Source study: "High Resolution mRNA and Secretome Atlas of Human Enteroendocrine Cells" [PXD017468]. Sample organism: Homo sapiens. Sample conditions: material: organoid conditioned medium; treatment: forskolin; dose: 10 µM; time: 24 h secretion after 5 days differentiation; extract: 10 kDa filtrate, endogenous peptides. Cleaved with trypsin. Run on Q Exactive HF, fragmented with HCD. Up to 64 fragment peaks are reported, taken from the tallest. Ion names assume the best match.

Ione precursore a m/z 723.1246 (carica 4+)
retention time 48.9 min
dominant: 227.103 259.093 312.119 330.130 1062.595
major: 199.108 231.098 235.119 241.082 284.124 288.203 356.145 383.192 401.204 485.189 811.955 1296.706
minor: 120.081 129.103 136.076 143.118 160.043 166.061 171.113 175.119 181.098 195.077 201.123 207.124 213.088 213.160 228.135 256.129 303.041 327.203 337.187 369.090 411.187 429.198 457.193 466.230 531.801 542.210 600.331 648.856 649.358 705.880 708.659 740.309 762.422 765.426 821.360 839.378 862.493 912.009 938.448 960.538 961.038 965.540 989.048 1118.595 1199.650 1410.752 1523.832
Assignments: [(175.119, "y1+ +R"), (288.203, "y2+ +I"), (765.426, "y6+"), (965.540, "y8+ +SL"), (1062.595, "y9+ +P"), (531.801, "y9++"), (1199.650, "y10+ +H"), (600.331, "y10++"), (1296.706, "y11+ +P"), (648.856, "y11++"), (1410.752, "y12+ +N"), (705.880, "y12++"), (1523.832, "y13+ +L"), (762.422, "y13++"), (811.955, "y14++ +V"), (912.009, "y16++ +TV"), (960.538, "y17++ +P"), (989.048, "y18++ +G"), (259.093, "b2+ +EE"), (330.130, "b3+ +A"), (429.198, "b4+ +V"), (241.082, "b2-H2O+"), (312.119, "b3-H2O+"), (411.187, "b4-H2O+"), (231.098, "a2+"), (401.204, "a4+"), (143.118, "int AV-CO"), (171.113, "int AV"), (181.098, "int PT-H2O"), (199.108, "int PT"), (201.123, "int TV"), (207.124, "int PH-CO"), (213.160, "int VL"), (227.103, "int PE"), (228.135, "int LN"), (235.119, "int PH"), (256.129, "int GPT"), (284.124, "int EGP"), (327.203, "int VLN"), (356.145, "int PEE"), (485.189, "int PEEE"), (542.210, "int PEEEG"), (136.076, "Imm-Y"), (649.358, "y11++ iso1"), (961.038, "y17++ iso1")]
First choice: EEAVPEEEGPTVVLNPHPSLGYKEIR
Conf.: near certain
Calculated monoisotopic mass: 2888.4556 Da; Mass error: +4.7 ppm; Source protein: Chromogranin-A (CHGA, P10645); Protein positions: 241-266; Neutral mass: 2888.469 Da